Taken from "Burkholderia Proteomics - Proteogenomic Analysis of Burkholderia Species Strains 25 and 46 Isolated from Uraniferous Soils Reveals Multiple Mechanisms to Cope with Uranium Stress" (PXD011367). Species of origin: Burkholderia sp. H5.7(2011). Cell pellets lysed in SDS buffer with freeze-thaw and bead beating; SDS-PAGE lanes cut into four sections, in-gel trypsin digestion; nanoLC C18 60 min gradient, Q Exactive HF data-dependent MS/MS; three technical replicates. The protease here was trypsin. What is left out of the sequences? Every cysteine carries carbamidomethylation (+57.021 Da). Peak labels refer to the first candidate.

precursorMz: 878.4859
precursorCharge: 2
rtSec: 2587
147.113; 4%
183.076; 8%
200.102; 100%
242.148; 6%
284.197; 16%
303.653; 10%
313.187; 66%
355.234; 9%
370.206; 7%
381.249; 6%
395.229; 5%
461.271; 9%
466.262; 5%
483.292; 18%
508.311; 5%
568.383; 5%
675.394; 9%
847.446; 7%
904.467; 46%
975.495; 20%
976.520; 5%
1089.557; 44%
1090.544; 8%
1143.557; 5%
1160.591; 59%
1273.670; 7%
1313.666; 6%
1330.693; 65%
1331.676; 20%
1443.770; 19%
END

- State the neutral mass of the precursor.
  From (m/z − 1.00728) × 2 we get 1754.957 Da.

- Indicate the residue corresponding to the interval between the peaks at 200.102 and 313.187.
  The residue mass of leucine or isoleucine (L/I) is 113.084, which matches the gap of 113.085.

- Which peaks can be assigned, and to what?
  200.102 -> b2, 313.187 -> b3, 1330.693 -> y14, 1160.591 -> y12, 904.467 -> y9, 1089.557 -> y11, 975.495 -> y10, 1443.770 -> y15, 483.292 -> b5, 284.197 -> int ILG, 355.234 -> int QIL, 461.271 -> y4, 675.394 -> y6, 183.076 -> b2-NH3, 1273.670 -> y13, 370.206 -> int LANA, 847.446 -> y8, 242.148 -> int QI, 1313.666 -> y14-NH3, 466.262 -> b5-NH3, 1143.557 -> y12-NH3, 147.113 -> y1

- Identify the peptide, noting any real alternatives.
  AQILGLANAGGDTINSIK
Certainty: 99%

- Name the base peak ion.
  The peak at m/z 200.102 is the ion b2, which here means the first 2 residues (AQ), charge 1+.

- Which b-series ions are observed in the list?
  b2, b3 and b5.

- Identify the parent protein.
  Branched-chain amino acid ABC transporter, periplasmic branched-chain amino acid-binding protein (DM43_5982, A0AA88Z7J6, Burkholderia cepacia), residues 220 to 237; the same sequence is also encoded elsewhere (other genes: 4).